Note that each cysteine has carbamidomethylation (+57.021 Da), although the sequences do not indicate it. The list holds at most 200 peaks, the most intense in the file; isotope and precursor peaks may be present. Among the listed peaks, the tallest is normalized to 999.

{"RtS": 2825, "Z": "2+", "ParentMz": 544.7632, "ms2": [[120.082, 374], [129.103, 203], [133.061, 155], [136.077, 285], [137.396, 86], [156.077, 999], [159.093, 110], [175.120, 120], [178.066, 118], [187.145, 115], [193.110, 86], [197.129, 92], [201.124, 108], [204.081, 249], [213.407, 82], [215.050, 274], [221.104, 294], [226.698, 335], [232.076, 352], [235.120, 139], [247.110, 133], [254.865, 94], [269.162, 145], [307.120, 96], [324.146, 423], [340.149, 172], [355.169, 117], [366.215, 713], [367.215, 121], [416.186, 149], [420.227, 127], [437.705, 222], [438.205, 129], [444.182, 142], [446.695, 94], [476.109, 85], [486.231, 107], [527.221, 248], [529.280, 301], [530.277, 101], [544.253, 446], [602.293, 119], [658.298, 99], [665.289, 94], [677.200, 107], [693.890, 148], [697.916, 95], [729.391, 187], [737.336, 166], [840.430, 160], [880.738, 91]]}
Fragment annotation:
y1: 156.077
y3: 366.215
b2: 232.076
y4: 529.280
immonium Y: 136.077
a2: 204.081
y6: 729.391
y7-NH3: 840.430
y2: 269.162
y7-H2O²⁺: 420.227
y3 M+1: 367.215
Putative peptide: ACQSIYPLH [99%]
PTMs: only the fixed ones
Monoisotopic mass: 1087.5121 Da
Precursor error: -0.2 ppm
Backbone bonds with an ion: 6 of 8
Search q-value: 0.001
Termini: one end was not made by the enzyme

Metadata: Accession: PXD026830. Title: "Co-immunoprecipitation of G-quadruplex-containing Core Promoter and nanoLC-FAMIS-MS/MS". Origin (species): Homo sapiens. Sample details: strain: HEK293T; material: nuclear extract; extract: pull-down with biotinylated G4-containing core promoter DNA; treatment: vehicle (DMSO). The enzyme used for digestion was trypsin. Fragmentation by HCD; spectra measured on Orbitrap Exploris 480.